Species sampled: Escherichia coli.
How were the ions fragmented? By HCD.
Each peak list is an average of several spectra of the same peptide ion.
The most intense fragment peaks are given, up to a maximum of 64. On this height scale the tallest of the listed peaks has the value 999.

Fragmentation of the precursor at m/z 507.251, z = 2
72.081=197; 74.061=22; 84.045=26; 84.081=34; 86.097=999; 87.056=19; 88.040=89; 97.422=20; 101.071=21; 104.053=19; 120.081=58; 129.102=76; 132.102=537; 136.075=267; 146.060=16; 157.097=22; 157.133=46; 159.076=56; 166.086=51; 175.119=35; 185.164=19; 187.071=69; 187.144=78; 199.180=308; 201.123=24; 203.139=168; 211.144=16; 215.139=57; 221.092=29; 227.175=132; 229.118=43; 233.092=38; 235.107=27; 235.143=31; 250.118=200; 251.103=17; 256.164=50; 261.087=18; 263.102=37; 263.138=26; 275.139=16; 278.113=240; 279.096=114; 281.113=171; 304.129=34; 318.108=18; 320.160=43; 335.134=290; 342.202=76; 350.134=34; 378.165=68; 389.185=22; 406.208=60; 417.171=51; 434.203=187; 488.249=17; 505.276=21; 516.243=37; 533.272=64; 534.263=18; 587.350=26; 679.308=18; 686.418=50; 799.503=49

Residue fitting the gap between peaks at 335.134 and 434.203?
The two peaks differ by 99.069; this matches valine (V), residue mass 99.068.

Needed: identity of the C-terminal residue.
Leucine or isoleucine, L/I.

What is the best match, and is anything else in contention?
NYGVVYDAL
Assignment confidence: firm

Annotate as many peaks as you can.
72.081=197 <Imm-V>; 74.061=22 <?>; 84.045=26 <?>; 84.081=34 <?>; 86.097=999 <Imm-L/I>; 87.056=19 <a_1>; 88.040=89 <Imm-D>; 97.422=20 <?>; 101.071=21 <?>; 104.053=19 <?>; 120.081=58 <?>; 129.102=76 <GV-28 internal>; 132.102=537 <y_1>; 136.075=267 <Imm-Y>; 146.060=16 <?>; 157.097=22 <GV internal>; 157.133=46 <?>; 159.076=56 <DA-28 internal>; 166.086=51 <?>; 175.119=35 <?>; 185.164=19 <?>; 187.071=69 <DA internal>; 187.144=78 <?>; 199.180=308 <?>; 201.123=24 <?>; 203.139=168 <y_2>; 211.144=16 <?>; 215.139=57 <?>; 221.092=29 <YG internal>; 227.175=132 <?>; 229.118=43 <?>; 233.092=38 <?>; 235.107=27 <?>; 235.143=31 <VY-28 internal>; 250.118=200 <a_2>; 251.103=17 <YD-28 internal>; 256.164=50 <GVV internal>; 261.087=18 <b_2-17>; 263.102=37 <?>; 263.138=26 <VY internal>; 275.139=16 <?>; 278.113=240 <b_2>; 279.096=114 <YD internal>; 281.113=171 <?>; 304.129=34 <?>; 318.108=18 <b_3-17>; 320.160=43 <YGV internal>; 335.134=290 <b_3>; 342.202=76 <?>; 350.134=34 <YDA internal>; 378.165=68 <VYD internal>; 389.185=22 <?>; 406.208=60 <a_4>; 417.171=51 <?>; 434.203=187 <b_4>; 488.249=17 <?>; 505.276=21 <a_5>; 516.243=37 <b_5-17>; 533.272=64 <b_5>; 534.263=18 <?>; 587.350=26 <?>; 679.308=18 <b_6-17>; 686.418=50 <?>; 799.503=49 <?>

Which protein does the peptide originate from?
Outer membrane porin F (ompF, P02931), residues 123 to 131.

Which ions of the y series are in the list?
y1 and y2.